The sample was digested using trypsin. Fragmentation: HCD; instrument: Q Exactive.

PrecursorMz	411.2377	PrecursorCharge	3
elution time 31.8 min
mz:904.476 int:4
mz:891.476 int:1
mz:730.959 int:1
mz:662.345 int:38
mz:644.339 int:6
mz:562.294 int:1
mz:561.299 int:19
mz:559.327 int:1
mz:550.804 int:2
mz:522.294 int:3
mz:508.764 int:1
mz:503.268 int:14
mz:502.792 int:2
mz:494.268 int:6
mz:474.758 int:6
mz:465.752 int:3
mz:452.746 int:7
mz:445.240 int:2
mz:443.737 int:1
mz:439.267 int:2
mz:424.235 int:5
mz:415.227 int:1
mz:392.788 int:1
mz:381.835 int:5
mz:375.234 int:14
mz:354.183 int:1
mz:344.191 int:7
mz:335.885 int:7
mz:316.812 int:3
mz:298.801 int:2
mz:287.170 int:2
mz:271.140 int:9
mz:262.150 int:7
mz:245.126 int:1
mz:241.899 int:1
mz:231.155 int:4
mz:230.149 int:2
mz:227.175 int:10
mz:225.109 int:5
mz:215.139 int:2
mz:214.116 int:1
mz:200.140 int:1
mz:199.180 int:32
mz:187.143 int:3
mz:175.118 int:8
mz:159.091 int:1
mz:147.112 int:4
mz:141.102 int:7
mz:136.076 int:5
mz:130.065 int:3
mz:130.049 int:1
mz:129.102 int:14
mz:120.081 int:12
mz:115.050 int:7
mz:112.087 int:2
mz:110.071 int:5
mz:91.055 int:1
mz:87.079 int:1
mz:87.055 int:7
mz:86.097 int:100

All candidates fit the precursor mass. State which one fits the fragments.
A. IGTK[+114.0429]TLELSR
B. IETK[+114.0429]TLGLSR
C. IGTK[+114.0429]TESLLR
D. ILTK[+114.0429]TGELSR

Answer: D, ILTK[+114.0429]TGELSR.

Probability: 99%
Ion assignments: imm L/I = 86.10, imm R-17 = 112.09, y1 = 175.12, internal LT-28 = 187.14, a2 = 199.18, internal LT = 215.14, b2 = 227.18, y2-17 = 245.13, y2 = 262.15, internal TK[+114.0429] = 344.19, y3 = 375.23, y7-18^2+ = 443.74, internal TK[+114.0429]T = 445.24, y7^2+ = 452.75, y8-18^2+ = 494.27, y8^2+ = 503.27, y9-18^2+ = 550.80, y5 = 561.30, y6-18 = 644.34, y6 = 662.35, y7 = 904.48